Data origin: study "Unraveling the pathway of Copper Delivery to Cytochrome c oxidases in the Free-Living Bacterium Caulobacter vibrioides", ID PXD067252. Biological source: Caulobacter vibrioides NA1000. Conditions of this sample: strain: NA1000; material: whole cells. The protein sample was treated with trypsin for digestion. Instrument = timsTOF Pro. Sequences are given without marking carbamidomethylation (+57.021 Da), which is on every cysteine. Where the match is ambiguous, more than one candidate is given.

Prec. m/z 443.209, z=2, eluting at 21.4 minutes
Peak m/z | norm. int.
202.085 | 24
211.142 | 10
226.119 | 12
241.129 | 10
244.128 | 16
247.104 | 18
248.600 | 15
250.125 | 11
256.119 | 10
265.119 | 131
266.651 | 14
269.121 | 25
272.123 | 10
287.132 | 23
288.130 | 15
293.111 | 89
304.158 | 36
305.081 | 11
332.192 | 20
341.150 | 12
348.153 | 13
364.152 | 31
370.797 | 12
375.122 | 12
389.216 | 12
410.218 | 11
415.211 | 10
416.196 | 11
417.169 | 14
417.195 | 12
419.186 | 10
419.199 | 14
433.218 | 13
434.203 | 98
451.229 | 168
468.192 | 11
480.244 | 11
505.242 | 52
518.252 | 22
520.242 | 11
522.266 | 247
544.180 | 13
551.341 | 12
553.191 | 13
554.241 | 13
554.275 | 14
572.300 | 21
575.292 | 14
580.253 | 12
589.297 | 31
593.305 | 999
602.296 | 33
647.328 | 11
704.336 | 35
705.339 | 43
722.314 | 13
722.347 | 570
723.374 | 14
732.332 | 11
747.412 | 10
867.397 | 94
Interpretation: YEAAFER
Match confidence: confident, 99%
Monoisotopic mass: 884.4028 Da
Share of listed intensity explained: 77%
Cleavages seen: 5 of 6
Protein's organism: Caulobacter vibrioides
Residues whose order the peaks leave open: E6-R7
Ion assignments:
ion	m/z
y2	304.158
y3	451.229
y4	522.266
y5	593.305
y6	722.347
b2	293.111
b3	364.152
y2-NH3	287.132
y3-H2O	433.218
y4-NH3	505.242
y5-H2O	575.292
y6-H2O	704.336
a2	265.119
prec-H2O^2	434.203
int. EAA	272.123
int. AFE	348.153